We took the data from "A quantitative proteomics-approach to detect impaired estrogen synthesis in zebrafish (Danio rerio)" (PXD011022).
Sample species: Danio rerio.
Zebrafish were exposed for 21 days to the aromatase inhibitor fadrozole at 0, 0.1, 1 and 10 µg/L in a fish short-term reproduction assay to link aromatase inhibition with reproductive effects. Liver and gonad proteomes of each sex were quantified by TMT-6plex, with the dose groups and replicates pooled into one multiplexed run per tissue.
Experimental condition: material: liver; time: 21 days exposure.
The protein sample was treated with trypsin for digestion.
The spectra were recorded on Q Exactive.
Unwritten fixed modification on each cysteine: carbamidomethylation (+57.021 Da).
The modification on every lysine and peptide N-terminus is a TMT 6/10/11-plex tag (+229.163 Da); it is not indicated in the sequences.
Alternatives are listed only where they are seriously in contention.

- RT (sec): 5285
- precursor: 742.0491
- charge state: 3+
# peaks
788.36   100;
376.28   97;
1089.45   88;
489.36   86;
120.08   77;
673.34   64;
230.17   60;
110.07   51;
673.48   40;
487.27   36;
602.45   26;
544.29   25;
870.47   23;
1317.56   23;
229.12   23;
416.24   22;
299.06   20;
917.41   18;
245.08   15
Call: ADAGEDEGDLDFSALLK, probability 0.99
Error: -2.6 ppm; Intensity explained: 90%; Cleavages seen: 12 of 16; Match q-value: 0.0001; From protein: Myosin-binding protein C, fast-type (mybpc2b, A0A8M1N4T5); Organism: Danio rerio; Measured neutral mass: 2223.125 Da; Residues whose order the peaks leave open: A1-D2, G8-D9, L10-D11, F12-S13
Identified fragments: 120.08 imm(F); 229.12 int(DL); 230.17 whole tag; 245.08 int(ED); 376.28 y1; 416.24 b2; 487.27 b3; 489.36 y2; 544.29 b4; 602.45 y3; 673.34 b5; 673.48 y4; 788.36 b6; 917.41 b7; 1089.45 b9; 1317.56 b11